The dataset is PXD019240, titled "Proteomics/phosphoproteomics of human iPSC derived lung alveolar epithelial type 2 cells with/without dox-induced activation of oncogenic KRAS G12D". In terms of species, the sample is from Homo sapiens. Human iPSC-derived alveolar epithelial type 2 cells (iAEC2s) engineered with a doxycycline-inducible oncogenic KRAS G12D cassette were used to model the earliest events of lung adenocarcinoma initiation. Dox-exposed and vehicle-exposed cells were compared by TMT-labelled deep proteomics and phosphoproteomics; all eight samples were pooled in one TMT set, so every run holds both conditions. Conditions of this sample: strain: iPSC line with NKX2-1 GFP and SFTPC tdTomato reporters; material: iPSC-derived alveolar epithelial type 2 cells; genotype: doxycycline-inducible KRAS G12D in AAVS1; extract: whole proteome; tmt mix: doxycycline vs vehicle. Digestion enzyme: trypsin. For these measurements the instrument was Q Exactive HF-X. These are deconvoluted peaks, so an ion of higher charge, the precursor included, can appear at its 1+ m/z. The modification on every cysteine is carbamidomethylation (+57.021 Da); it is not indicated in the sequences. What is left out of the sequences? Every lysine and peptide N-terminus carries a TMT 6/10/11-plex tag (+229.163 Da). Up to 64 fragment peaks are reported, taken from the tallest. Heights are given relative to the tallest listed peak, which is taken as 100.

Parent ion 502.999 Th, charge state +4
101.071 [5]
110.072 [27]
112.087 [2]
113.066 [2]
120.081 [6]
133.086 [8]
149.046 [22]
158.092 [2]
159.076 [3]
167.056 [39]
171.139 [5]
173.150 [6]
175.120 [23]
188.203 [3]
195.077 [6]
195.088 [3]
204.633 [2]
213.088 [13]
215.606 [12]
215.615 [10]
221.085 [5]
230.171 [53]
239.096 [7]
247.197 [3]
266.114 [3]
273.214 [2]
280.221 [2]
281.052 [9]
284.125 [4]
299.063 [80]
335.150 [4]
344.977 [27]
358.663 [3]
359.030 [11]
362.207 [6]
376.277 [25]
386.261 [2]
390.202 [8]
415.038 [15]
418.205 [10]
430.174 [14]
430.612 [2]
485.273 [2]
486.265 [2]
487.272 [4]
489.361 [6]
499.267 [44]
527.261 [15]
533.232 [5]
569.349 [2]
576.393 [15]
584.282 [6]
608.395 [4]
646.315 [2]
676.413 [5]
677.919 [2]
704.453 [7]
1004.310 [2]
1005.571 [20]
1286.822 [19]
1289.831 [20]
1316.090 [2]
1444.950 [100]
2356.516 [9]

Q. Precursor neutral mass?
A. The expression (m/z − 1.00728) × 4 evaluates to 2007.967 Da.

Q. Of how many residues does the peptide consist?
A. 13 residues in total.

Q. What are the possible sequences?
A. CHGCDFKIDAGDR
ID confidence: 99%
Competing matches: none

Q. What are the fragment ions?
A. whole tag at 230.171 | a2 at 499.267 | Imm-H at 110.072 | y1 at 175.120 | b2 at 527.261 | b5²⁺ at 430.174 | y4 at 418.205 | b1 at 390.202 | b3 at 584.282 | Imm-F at 120.081 | a1 at 362.207 | y5 at 533.232 | y1-NH3 at 158.092 | y6 at 646.315 | Imm-R-NH3 at 112.087

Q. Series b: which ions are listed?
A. b1, b2, b3 and b5.